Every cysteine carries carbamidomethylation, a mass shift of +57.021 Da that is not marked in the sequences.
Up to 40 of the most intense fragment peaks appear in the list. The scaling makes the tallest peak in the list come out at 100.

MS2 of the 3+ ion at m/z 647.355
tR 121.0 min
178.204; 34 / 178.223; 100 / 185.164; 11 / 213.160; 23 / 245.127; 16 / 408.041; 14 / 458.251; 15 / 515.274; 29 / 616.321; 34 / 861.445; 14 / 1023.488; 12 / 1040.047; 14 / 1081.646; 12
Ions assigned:
185.164	a2
213.160	b2
458.251	y3
515.274	y4
616.321	y5
Best candidate: VLLPFIAYYMITGPWR
Confidence in the match: fairly high
Molecular formula: C97H142N20O20S | Calculated mass: 1939.0430 Da | Bonds covered: 4 of 15 | From protein: General transcription factor 3C polypeptide 5 (GTF3C5, Q9Y5Q8) | Protein's organism: Homo sapiens | Order not shown by the fragments: V1-L2, L3-I11, P14-R16

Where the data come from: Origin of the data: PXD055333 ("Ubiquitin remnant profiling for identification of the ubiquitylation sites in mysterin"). Organism: Homo sapiens. Sample details: strain: HEK293T; material: cells; genotype: mysterin RING finger and RZ finger mutant (H4014N/H4509A) overexpression; extract: K-ε-GG ubiquitin remnant peptide enrichment. Proteins were cut into peptides with trypsin. Mass spectrometer Orbitrap Fusion Lumos, fragmentation HCD.